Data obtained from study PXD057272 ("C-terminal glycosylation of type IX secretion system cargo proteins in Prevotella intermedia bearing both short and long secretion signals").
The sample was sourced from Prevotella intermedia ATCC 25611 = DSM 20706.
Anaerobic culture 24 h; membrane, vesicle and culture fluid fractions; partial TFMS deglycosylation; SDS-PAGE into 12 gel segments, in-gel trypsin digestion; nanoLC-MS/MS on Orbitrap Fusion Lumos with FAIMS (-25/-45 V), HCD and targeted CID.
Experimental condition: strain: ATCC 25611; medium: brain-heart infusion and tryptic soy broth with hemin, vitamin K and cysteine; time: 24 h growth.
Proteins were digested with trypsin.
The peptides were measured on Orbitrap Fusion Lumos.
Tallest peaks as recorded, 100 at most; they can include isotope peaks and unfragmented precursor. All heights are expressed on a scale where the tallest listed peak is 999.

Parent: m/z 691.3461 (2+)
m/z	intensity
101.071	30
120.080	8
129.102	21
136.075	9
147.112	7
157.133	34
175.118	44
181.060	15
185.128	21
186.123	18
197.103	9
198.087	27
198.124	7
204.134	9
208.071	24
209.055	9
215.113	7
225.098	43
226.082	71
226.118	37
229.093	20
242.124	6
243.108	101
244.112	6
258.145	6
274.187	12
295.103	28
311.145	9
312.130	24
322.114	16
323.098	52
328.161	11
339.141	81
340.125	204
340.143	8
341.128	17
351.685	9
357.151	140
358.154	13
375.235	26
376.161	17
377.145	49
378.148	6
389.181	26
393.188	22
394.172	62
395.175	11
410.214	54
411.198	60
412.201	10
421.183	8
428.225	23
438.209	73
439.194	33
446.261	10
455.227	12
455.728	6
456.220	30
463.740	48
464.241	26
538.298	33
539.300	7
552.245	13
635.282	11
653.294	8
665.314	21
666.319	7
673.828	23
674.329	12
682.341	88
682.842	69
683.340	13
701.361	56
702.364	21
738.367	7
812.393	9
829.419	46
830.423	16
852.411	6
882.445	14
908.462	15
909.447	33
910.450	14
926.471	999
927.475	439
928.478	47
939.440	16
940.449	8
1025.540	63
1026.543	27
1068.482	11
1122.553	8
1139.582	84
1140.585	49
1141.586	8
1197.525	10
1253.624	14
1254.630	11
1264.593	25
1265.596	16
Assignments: y1 175.12; y2 274.19; y3 375.24; y4 538.30; y5 701.36; y6 829.42; y7 926.47; y7^2+ 463.74; y8 1025.54; y9 1139.58; y10 1253.62; b2 243.11; b3 357.15; b4 456.22; y6-17 812.39; y7-18 908.46; y7-17 909.45; y7-17^2+ 455.23; y9-17 1122.55; b2-18 225.10; b2-17 226.08; b3-18 339.14; b3-17 340.13; b4-18 438.21; b4-17 439.19; a1 101.07; a2 215.11; a4 428.23; prec-18^2+ 682.34; PQ-28 internal 198.12; PQ internal 226.12; NN internal 229.09; NNV internal 328.16; PQY internal 389.18; PQYY internal 552.25; PQYYT internal 653.29; imm(Y) 136.08; b2 iso1 244.11; b3-18 iso1 340.14; b3-17 iso1 341.13; b3 iso1 358.15; y7-17^2+ iso1 455.73; y7^2+ iso1 464.24; y4 iso1 539.30; prec-18^2+ iso1 682.84; prec-18^2+ iso2 683.34; y5 iso1 702.36; y6 iso1 830.42; y7-17 iso1 910.45; y7 iso1 927.48; y7 iso2 928.48; y8 iso1 1026.54; y9 iso1 1140.59; y9 iso2 1141.59; y10 iso1 1254.63
Peptide: QNNVPQYYTVR
Probability correct: 0.99
Lower-ranked matches: -
Modifications: none
Calculated mass: 1380.6786 Da
Share of listed intensity explained: 80%
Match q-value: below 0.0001
Observed mass: 1380.678 Da
Order taken from the database: none
Likely also present: ALEESNYELEGK (2+, m/z 691.33): y1 147.11; b2 185.13; y2 204.13; y4 446.26; y6 738.37; y7 852.41; y8 939.44; y9 1068.48; y10 1197.53